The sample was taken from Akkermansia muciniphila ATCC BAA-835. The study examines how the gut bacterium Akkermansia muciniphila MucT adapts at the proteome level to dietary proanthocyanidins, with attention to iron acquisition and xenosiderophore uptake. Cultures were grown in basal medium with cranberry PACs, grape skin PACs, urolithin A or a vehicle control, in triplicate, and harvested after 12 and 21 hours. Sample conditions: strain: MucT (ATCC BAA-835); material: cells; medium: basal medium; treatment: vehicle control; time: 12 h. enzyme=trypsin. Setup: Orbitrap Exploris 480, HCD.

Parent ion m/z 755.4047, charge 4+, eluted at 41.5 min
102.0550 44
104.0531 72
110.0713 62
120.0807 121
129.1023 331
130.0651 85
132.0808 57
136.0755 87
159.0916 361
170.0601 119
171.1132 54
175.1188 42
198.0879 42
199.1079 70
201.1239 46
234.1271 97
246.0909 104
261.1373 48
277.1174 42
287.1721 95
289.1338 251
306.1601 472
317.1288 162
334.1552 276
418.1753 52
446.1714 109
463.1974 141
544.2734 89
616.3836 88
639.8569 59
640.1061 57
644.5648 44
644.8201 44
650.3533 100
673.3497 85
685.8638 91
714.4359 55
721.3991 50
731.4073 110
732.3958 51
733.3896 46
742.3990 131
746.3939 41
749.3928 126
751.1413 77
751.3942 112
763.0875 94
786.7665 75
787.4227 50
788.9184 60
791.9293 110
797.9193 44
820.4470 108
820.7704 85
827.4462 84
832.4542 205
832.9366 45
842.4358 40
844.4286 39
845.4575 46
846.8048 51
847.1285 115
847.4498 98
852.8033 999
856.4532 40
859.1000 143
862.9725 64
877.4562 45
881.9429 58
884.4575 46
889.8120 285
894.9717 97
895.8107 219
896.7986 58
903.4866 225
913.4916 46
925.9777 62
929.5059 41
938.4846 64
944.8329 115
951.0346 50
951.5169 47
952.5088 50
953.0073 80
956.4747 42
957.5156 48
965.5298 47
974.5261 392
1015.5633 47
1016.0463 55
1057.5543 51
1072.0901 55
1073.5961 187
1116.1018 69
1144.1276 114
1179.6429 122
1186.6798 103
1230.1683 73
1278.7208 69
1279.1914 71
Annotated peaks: 616.3836 y5; 731.4073 y6; 832.4542 y7; 903.4866 y8; 974.5261 y9; 1073.5961 y10; 1186.6798 y11; 714.4359 y13^2; 951.0346 y17^2; 1015.5633 y18^2; 1072.0901 y19^2; 1144.1276 y21^2; 763.0875 y21^3; 1179.6429 y22^2; 786.7665 y22^3; 1230.1683 y23^2; 820.4470 y23^3; 852.8033 y24^3; 895.8107 y25^3; 944.8329 y26^3; 334.1552 b2; 463.1974 b3; 129.1023 y1-18; 306.1601 a2; 751.1413 precursor-17^4; 171.1132 internal-VA; 199.1079 internal-PT; 201.1239 internal-SL; 277.1174 internal-FE; 102.0550 immonium E; 104.0531 immonium M; 120.0807 immonium F; 159.0916 immonium W; 751.3942 precursor-17^4 13C
Proposed peptide: WFEPTAGSLEAMRDLKLVAATDAERLK
ID confidence: highly likely
Modifications: none | Molecular formula: C134H216N36O41S | Calculated mass: 3017.5644 Da | Bond coverage: 17 of 26 | Taxon: Akkermansia muciniphila | Measured neutral mass: 3017.590 Da | Residues whose order the peaks leave open: G7-S8, A11-D14, L15-K16, A23-K27